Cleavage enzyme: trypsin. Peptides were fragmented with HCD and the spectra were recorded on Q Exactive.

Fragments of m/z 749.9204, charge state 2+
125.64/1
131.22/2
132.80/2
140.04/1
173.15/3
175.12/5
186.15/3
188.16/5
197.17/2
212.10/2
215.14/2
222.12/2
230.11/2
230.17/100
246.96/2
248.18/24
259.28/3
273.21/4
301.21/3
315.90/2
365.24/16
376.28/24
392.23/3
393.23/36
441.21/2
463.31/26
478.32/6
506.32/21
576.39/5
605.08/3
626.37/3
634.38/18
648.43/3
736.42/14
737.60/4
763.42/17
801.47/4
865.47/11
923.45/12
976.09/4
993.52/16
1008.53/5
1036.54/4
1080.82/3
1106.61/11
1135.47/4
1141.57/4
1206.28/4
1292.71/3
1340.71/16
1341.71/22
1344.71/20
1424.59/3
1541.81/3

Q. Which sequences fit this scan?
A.
1. (tmt)-YLQEC(cam)LSK(tmt) (confidence 0.99)

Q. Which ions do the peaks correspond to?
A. 230.17 [whole tag], 393.23 [b1], 463.31 [y2], 376.28 [y1], 506.32 [b2], 634.38 [b3], 763.42 [b4], 993.52 [y6], 365.24 [a1], 736.42 [y4], 923.45 [b5], 1106.61 [y7], 865.47 [y5], 478.32 [a2], 576.39 [y3], 1036.54 [b6]

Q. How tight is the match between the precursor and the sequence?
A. Taking 749.9206 as the calculated m/z, the error equals -0.3 ppm.

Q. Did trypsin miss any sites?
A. There are none.